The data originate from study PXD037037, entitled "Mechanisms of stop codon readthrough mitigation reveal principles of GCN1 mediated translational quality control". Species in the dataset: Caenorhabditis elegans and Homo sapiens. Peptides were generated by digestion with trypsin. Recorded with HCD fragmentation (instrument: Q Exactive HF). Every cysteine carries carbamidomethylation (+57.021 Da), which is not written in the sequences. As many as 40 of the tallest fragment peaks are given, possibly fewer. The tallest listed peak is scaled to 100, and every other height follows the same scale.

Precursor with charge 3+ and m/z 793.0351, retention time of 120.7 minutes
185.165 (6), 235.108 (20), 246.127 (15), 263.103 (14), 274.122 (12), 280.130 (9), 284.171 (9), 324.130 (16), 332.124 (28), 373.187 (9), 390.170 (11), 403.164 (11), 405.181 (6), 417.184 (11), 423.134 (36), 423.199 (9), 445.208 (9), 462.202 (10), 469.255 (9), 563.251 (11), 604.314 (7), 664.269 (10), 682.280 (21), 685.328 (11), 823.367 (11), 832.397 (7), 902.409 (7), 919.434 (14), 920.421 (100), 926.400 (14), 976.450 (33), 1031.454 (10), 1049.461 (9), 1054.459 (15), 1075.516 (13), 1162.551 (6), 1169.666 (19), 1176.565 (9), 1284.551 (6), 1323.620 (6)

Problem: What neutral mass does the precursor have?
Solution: 2376.083 Da [(m/z − 1.00728) × 3].

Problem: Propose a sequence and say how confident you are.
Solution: DAHVN(+0.98)GSPFQFTVGSFSEGGAHK (confidence 95%)

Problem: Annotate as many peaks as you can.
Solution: [(284.171, "y2"), (469.255, "y5"), (685.328, "y7"), (832.397, "y8"), (919.434, "y9"), (976.450, "y10"), (1075.516, "y11"), (1176.565, "y12"), (324.130, "b3"), (423.199, "b4"), (682.280, "b7"), (390.170, "b8^2"), (926.400, "b9"), (1054.459, "b10"), (902.409, "y9-NH3"), (664.269, "b7-H2O"), (235.108, "SF internal"), (373.187, "PFQ internal")]

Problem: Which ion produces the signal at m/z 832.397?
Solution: The signal at m/z 832.397 corresponds to y8, namely the last 8 residues (FSEGGAHK), charge 1+.

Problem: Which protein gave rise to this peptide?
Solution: Calponin-homology (CH) domain-containing protein (fln-1, U4PBJ9, Caenorhabditis elegans), residues 1834 to 1856.